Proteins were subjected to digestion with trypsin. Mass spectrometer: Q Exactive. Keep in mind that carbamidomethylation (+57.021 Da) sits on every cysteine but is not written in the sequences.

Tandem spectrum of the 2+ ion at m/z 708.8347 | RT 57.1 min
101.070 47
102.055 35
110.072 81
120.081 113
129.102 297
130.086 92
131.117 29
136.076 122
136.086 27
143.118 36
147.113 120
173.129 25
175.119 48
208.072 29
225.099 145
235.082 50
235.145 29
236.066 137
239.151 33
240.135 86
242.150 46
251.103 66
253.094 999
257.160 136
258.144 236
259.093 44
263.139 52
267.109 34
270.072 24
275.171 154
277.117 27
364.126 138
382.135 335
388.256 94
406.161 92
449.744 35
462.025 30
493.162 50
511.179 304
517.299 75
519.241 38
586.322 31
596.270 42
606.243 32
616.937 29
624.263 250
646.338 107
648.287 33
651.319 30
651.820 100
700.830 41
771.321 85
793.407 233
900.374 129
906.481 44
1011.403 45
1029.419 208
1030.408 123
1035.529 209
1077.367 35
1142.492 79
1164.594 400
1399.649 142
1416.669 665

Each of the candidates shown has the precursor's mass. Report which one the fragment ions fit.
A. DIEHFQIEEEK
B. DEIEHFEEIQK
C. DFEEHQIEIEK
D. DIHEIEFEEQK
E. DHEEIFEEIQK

E = DHEEIFEEIQK. Looking at matched b and y ions, we get 2 for A, 12 for B, 2 for C, 4 for D and 18 for E.

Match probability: 99%
Explained peaks: 147.113: y1, 275.171: y2, 388.256: y3, 517.299: y4, 646.338: y5, 793.407: y6, 906.481: y7, 1035.529: y8, 1164.594: y9, 651.319: y10++, 253.094: b2, 382.135: b3, 511.179: b4, 624.263: b5, 771.321: b6, 900.374: b7, 1029.419: b8, 1142.492: b9, 129.102: y1-H2O, 130.086: y1-NH3, 257.160: y2-H2O, 258.144: y2-NH3, 235.082: b2-H2O, 364.126: b3-H2O, 493.162: b4-H2O, 606.243: b5-H2O, 1011.403: b8-H2O, 225.099: a2, 596.270: a5, 1416.669: precursor, 242.150: internal IQ, 259.093: internal EE, 267.109: internal HE, 277.117: internal FE, 406.161: internal FEE, 519.241: internal EEIF, 101.070: immonium Q, 102.055: immonium E, 110.072: immonium H, 120.081: immonium F